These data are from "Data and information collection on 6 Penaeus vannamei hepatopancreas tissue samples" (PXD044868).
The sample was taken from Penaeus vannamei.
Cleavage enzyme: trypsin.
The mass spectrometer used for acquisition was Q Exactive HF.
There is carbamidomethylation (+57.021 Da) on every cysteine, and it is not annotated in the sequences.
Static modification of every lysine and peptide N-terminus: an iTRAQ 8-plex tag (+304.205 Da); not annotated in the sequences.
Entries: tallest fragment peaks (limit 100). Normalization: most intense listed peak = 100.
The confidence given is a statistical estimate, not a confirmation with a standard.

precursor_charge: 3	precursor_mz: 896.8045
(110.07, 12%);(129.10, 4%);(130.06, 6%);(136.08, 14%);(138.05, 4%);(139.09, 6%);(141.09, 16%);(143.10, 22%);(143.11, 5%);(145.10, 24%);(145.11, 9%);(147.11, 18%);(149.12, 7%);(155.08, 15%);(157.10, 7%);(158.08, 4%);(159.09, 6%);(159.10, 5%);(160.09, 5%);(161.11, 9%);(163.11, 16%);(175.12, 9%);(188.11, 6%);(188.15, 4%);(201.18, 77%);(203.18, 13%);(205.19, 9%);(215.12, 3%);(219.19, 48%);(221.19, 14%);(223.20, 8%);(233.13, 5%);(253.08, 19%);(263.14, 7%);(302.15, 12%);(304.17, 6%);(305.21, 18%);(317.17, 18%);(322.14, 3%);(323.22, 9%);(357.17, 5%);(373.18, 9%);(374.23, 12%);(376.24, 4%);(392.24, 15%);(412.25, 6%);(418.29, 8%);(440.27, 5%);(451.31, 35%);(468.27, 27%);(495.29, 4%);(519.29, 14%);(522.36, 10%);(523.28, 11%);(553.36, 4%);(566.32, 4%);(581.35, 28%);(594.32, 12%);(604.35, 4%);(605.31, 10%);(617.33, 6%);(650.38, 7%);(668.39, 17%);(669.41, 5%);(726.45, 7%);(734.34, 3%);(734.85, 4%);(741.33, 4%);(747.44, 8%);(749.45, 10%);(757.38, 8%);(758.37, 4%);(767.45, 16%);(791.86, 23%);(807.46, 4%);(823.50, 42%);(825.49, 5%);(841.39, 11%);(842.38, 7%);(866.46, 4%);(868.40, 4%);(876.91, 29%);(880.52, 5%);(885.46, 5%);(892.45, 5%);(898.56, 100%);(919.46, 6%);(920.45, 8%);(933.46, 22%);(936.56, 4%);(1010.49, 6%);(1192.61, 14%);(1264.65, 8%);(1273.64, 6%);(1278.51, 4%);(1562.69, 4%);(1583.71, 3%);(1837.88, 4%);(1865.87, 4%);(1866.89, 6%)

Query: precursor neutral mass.
With 1.00728 as the proton mass, (m/z − 1.00728) × 3 = 2687.392 Da.

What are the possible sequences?
SMAYYFERDDVALPGFAK
Estimated probability: 0.99

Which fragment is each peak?
136.08 (imm. Y); 302.15 (PGF internal); 373.18 (PGFA internal); 392.24 (b(1)); 412.25 (y(5)^2); 451.31 (y(1)); 495.29 (a(2)); 522.36 (y(2)); 523.28 (b(2)); 566.32 (a(3)); 594.32 (b(3)); 669.41 (y(3)); 726.45 (y(4)); 734.34 (b(9)^2); 757.38 (b(4)); 791.86 (b(10)^2); 823.50 (y(5)); 841.39 (b(11)^2); 868.40 (b(12)-17^2); 876.91 (b(12)^2); 892.45 (a(5)); 920.45 (b(5)); 933.46 (b(13)^2); 936.56 (y(6)); 1010.49 (b(15)^2); 1865.87 (b(13)); 1866.89 (b(13)+i)

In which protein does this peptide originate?
Ferritin (C7M84_017430, A0A423SK61), residues 33 to 50; it is shared, with other genes numbering 1.

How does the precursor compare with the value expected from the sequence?
The error is +1.4 ppm, given a calculated m/z of 896.8032.

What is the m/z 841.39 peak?
Assignment for m/z 841.39: b(11)^2, i.e. the first 11 residues (SMAYYFERDDV), charge 2+.

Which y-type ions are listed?
y1, y2, y3, y4, y5 and y6.